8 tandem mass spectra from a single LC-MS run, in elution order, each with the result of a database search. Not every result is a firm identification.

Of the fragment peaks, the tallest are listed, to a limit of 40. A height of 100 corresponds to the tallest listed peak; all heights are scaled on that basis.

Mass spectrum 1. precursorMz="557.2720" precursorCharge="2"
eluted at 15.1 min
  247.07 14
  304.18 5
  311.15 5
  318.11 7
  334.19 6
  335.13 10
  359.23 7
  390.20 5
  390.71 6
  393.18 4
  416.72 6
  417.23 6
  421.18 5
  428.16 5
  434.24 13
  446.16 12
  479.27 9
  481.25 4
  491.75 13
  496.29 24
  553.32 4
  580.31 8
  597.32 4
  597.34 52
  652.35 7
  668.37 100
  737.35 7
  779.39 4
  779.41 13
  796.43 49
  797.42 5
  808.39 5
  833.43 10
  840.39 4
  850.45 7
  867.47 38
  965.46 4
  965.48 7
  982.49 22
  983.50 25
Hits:
* MDAQATHLAR: 99%
Observed mass: 1112.529 Da
What each peak is:
m/z 668.37: y6
m/z 597.34: y5
m/z 796.43: y7
m/z 867.47: y8
m/z 496.29: y4
m/z 982.49: y9
m/z 247.07: b2
m/z 779.41: y7-17
m/z 491.75: y9^2
m/z 434.24: y8^2
m/z 446.16: b4
m/z 479.27: y4-17
m/z 580.31: y5-17
m/z 318.11: b3
m/z 965.48: y9-17
m/z 850.45: y8-17
m/z 359.23: y3
m/z 428.16: b4-18
m/z 390.20: y7-17^2

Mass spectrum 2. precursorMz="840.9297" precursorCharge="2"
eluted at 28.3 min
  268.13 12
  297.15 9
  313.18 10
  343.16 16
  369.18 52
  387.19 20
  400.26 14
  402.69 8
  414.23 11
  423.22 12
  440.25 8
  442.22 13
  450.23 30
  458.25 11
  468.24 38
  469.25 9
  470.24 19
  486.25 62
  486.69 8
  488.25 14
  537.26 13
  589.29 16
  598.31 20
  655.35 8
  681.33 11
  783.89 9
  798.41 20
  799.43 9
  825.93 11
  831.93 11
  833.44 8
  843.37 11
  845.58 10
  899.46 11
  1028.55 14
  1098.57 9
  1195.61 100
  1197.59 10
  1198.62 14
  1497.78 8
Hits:
* PSTTVPAQTPWDKPR: 90%
Observed mass: 1679.845 Da
What each peak is:
m/z 1195.61: y10
m/z 486.25: b5
m/z 369.18: b4-18
m/z 468.24: b5-18
m/z 798.41: y6
m/z 387.19: b4
m/z 598.31: y10^2
m/z 400.26: y3
m/z 268.13: b3-18
m/z 681.33: internal PAQTPW
m/z 831.93: precursor-18^2
m/z 899.46: y7
m/z 1098.57: y9
m/z 297.15: internal PAQ
m/z 783.89: y14-17^2

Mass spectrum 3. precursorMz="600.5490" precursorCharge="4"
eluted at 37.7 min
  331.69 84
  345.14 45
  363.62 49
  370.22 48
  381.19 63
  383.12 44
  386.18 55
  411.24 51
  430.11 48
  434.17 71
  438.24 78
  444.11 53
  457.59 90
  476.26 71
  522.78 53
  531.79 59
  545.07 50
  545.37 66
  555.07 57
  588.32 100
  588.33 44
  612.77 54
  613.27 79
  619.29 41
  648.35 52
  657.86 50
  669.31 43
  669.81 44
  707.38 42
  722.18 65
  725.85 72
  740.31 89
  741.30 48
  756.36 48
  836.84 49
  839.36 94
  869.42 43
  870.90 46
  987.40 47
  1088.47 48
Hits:
* C[Pyro-carbamidomethyl]EDRPVVFTHLLTADHRPPR: 35%
* another sequence or form: 65%
Observed mass: 2398.167 Da
What each peak is:
m/z 839.36: b7
m/z 740.31: b6
m/z 331.69: y5^2
m/z 613.27: b10^2+i
m/z 438.24: y11^3
m/z 725.85: b12^2
m/z 531.79: y9^2
m/z 386.18: internal FTH
m/z 612.77: b10^2
m/z 522.78: y9-18^2
m/z 648.35: y11-17^2
m/z 588.33: y10^2
m/z 669.81: b11^2+i
m/z 669.31: b11^2
m/z 869.42: b15^2
m/z 707.38: y12^2

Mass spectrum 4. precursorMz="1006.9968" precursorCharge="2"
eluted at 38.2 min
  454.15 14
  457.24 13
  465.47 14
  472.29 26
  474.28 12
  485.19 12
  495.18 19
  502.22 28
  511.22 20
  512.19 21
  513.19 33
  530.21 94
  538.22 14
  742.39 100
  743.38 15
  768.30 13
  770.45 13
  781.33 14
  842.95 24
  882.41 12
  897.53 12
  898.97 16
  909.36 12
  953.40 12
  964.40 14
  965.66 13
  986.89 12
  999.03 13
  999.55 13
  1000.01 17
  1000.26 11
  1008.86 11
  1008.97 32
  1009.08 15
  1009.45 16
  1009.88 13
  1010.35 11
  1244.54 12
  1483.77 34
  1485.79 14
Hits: no reliable match
Observed mass: 2011.979 Da

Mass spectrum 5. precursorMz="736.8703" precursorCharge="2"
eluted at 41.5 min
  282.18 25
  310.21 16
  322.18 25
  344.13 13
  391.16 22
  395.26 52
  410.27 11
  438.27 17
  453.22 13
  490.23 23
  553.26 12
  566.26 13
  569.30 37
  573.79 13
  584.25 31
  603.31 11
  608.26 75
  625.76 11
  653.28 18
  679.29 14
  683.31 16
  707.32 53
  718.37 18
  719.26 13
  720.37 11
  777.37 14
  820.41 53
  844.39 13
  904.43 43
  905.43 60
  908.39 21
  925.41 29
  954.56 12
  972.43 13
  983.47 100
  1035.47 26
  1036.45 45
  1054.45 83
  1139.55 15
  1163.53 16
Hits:
* PLVQMGETDANVAK: 75%
* another sequence or form: 25%
Observed mass: 1471.726 Da
What each peak is:
m/z 904.43: y9
m/z 569.30: b5
m/z 1035.47: y10
m/z 718.37: y7
m/z 438.27: b4
m/z 310.21: b3
m/z 1163.53: y11
m/z 410.27: a4

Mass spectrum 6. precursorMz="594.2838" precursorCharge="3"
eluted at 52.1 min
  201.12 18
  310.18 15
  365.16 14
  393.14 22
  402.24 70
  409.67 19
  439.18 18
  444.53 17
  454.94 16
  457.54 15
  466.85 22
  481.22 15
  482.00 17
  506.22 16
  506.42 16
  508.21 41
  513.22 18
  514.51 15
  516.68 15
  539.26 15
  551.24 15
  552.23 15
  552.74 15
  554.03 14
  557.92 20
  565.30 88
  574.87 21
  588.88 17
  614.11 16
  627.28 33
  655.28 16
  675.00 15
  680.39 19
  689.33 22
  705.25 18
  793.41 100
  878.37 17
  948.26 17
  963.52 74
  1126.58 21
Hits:
* PESGHFYGLDLYGGLR: 90%
Observed mass: 1779.830 Da
What each peak is:
m/z 793.41: y7
m/z 565.30: y5
m/z 963.52: y9
m/z 402.24: y4
m/z 508.21: b5
m/z 627.28: a6
m/z 1126.58: y10
m/z 409.67: b7^2
m/z 655.28: b6
m/z 552.74: b10^2+i
m/z 552.23: b10^2

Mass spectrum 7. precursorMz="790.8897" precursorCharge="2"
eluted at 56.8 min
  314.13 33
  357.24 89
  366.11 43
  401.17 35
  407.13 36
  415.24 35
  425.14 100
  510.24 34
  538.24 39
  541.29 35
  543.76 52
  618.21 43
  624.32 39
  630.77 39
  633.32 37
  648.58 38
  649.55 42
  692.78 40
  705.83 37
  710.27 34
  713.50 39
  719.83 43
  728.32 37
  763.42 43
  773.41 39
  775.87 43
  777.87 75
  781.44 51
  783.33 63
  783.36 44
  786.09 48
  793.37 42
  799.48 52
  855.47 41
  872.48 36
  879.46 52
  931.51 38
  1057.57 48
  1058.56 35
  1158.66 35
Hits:
* C[Carbamidomethyl]TYVEEITDLPIK: 45%
* another sequence or form: 55%
Observed mass: 1579.765 Da
What each peak is:
m/z 425.14: b3
m/z 357.24: y3
m/z 799.48: y7
m/z 1057.57: y9
m/z 407.13: b3-18

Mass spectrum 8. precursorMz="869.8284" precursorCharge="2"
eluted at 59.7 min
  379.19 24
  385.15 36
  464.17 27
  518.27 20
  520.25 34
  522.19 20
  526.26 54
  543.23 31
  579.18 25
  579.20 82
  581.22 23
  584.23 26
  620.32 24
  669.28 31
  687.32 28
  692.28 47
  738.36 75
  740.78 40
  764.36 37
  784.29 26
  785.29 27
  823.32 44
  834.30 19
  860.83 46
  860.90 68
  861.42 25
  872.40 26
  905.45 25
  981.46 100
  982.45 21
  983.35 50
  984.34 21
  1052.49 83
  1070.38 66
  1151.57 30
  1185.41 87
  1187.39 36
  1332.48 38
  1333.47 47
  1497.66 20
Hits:
* ATSFFDSC[Carbamidomethyl]MLD[Dehydrated]M[Oxidation]C[Carbamidomethyl]R: 75%
* another sequence or form: 25%
Observed mass: 1737.642 Da
What each peak is:
m/z 1185.41: y9
m/z 579.20: y4
m/z 1070.38: y8
m/z 983.35: y7
m/z 692.28: y5
m/z 860.83: precursor-18^2
m/z 823.32: y6
m/z 1332.48: y10
m/z 669.28: b6
m/z 464.17: y3-18

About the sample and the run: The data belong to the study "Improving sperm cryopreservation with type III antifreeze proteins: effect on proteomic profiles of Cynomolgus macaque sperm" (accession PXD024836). enzyme=trypsin. Tandem mass spectra were obtained on timsTOF Pro.